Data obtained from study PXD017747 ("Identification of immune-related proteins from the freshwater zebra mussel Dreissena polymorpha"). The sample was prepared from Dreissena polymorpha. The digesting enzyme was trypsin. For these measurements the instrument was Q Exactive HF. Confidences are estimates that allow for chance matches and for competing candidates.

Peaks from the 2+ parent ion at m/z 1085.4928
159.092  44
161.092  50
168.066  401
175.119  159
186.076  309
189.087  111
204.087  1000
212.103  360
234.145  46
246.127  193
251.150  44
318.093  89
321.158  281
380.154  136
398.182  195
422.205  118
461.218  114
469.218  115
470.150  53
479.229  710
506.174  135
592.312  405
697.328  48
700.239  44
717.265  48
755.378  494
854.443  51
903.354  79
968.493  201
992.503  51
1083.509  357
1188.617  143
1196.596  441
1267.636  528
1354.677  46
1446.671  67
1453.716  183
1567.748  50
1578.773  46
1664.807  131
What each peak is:
321.158  y2
422.205  y3
479.229  y4
592.312  y5
755.378  y6
854.443  y7
968.493  y8
1083.509  y9
1196.596  y10
1267.636  y11
1453.716  y12
1567.748  y13
1664.807  y14
189.087  b2
506.174  b5
717.265  b7
903.354  b8
461.218  y4-H2O
700.239  b7-NH3
161.092  a2
212.103  int(PN)
318.093  int(SDD)
398.182  int(PNW)
469.218  int(PNWA)
697.328  int(PNWALD)
159.092  imm(W)
Peptide: TSSDDPNWALDNVYIGTC(pam)K, probability 75%